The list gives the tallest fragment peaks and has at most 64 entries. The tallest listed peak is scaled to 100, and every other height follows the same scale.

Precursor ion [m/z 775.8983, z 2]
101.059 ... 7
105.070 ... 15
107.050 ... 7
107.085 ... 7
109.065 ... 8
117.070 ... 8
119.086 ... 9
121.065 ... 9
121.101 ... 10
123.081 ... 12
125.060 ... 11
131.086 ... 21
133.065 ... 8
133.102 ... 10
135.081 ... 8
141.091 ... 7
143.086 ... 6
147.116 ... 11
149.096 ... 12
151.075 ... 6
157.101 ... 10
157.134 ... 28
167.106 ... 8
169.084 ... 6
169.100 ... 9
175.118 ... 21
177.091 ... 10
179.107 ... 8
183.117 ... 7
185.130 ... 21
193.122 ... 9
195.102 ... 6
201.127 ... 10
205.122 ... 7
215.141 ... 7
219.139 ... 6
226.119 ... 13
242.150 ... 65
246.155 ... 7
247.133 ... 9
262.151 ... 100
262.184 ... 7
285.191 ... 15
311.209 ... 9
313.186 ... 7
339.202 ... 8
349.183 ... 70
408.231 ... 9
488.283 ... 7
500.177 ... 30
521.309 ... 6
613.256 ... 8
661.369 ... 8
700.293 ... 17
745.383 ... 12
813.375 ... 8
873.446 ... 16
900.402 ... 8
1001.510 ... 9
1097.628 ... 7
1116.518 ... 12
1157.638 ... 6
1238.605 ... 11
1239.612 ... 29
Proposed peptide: AIGAPAGLSISLC[+47.9847]SSR (0.90)
Modified residues: trioxidation on C13
Elemental formula: C63H111N19O24S
Calculated mass: 1549.7770 Da
Mass error: +3.2 ppm
Share of listed intensity explained: 49%
Backbone bonds with an ion: 11 of 15
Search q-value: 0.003
From protein: Alanine--glyoxylate aminotransferase 1 (AGX1, P43567)
Position in protein: 202-217
Measured neutral mass: 1549.782 Da
Order not shown by the fragments: A1-I2, P5-L8
Annotated peaks:
157.134  a2
175.118  y1
185.130  b2
226.119  internal GAP
242.150  b3
262.151  y2
285.191  a4
313.186  b4
339.202  internal IGAP
349.183  y3
500.177  y4
613.256  y5
700.293  y6
813.375  y7
900.402  y8
1238.605  y12

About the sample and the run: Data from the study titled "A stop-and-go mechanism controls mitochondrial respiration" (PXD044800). The specimen is from Saccharomyces cerevisiae. Recorded for this sample: material: mitochondria. Digestion protease: trypsin. Spectra were acquired on Orbitrap Exploris 480.